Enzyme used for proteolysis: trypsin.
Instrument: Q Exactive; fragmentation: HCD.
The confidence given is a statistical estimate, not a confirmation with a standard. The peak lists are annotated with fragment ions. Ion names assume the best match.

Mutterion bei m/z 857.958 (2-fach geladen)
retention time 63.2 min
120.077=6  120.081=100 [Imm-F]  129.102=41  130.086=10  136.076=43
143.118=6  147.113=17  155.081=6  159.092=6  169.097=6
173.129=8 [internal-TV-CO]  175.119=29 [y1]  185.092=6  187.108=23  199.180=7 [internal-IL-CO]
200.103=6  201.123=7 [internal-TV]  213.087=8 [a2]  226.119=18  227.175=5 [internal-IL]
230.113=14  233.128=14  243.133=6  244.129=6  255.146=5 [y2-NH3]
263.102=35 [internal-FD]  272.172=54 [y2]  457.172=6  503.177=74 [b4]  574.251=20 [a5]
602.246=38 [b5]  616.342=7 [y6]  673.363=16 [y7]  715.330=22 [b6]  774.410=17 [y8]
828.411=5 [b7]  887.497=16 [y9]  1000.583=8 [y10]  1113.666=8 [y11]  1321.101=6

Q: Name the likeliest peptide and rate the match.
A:
* (-17.03)-QEFDVILLTGGSTVPR (99%)